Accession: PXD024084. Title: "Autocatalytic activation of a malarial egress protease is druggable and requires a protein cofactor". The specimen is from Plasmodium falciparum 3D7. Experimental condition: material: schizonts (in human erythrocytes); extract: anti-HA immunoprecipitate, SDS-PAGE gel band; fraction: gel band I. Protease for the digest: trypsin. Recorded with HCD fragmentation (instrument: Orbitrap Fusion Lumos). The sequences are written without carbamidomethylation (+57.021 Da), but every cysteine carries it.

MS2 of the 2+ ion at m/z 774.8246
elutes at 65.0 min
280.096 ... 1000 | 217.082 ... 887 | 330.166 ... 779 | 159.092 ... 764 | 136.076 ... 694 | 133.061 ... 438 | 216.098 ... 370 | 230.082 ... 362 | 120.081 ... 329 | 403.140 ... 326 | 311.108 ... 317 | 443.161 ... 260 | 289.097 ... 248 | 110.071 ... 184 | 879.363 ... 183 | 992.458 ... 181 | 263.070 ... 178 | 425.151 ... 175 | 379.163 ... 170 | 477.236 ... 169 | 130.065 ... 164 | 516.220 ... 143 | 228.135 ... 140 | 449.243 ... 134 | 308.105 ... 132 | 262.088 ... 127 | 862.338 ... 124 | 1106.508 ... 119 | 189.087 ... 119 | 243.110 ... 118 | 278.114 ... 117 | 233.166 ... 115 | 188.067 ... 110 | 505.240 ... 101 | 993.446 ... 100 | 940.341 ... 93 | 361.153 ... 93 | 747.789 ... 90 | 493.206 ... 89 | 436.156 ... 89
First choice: TDLFCQNINYM[Oxidation]N
Confidence: firm
Chemical formula: C65H97N17O23S2
Explained intensity: 79%
Source protein: Merozoite surface protein MSA180 (PF3D7_1014100, Q8IJQ4)
Taxon: Plasmodium falciparum
Specificity: one end was not made by the enzyme
Residues the ladder does not order: T1-D2, C5-N7
Fragment assignments: y1 = 133.061 | y2 = 280.096 | y3 = 443.161 | b2 = 217.082 | b3 = 330.166 | b4 = 477.236 | b7 = 879.363 | b8 = 992.458 | b9 = 1106.508 | y2-CH4SO = 216.098 | y2-H2O = 262.088 | y2-NH3 = 263.070 | y3-CH4SO = 379.163 | y3-H2O = 425.151 | y4-CH4SO = 493.206 | b7-NH3 = 862.338 | a2 = 189.087 | a4 = 449.243 | NI internal = 228.135 | QN internal = 243.110 | NY internal = 278.114 | CQ internal = 289.097 | FC internal = 308.105 | YM[Oxidation] internal = 311.108 | CQN internal = 403.140 | NINY internal = 505.240 | CQNI internal = 516.220 | immonium F = 120.081 | immonium Y = 136.076